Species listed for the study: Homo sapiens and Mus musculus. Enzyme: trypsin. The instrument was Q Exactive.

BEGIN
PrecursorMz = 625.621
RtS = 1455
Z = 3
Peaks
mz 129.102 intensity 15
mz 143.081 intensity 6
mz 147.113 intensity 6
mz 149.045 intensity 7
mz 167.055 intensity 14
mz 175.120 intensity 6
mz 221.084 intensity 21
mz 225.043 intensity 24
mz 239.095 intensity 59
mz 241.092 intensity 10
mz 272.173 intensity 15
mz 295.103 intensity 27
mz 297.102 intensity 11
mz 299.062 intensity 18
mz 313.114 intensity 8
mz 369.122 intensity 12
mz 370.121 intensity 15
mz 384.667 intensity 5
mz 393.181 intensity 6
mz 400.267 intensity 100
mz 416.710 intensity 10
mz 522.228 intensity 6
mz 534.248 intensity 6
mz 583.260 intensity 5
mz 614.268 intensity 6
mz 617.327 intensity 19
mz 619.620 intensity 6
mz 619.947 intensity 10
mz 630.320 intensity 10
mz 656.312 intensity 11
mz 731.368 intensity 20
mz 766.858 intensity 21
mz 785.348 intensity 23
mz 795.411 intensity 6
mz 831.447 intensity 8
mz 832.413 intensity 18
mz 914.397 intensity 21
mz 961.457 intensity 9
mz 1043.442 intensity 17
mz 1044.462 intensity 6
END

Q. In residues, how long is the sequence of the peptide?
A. Number of residues: 16.

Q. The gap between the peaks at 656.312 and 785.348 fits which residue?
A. The match is glutamate (E): gap 129.036, residue mass 129.043.

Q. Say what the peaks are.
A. 147.113 is y1 +K | 400.267 is y3 +PR | 630.320 is y5 +DD | 731.368 is y6 +T | 832.413 is y7 +T | 416.710 is y7^2 | 961.457 is y8 +E | 143.081 is b2 +AA | 656.312 is b6 | 785.348 is b7 +E | 393.181 is b7^2 | 914.397 is b8 +E | 1043.442 is b9 +E | 522.228 is b9^2 | 129.102 is y1-H2O | 384.667 is b7-NH3^2 | 614.268 is b11-H2O^2 | 619.620 is p-H2O^3 | 619.947 is p-NH3^3

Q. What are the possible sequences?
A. AAQRDNEEETTDDPRK (firm)

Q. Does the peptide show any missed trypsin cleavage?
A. 2 missed, following R4 and R15.

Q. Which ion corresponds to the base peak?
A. The identity of the m/z 400.267 peak is y3: the last 3 residues (PRK), charge 1+.

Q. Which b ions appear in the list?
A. b2, b6, b7, b8 and b9.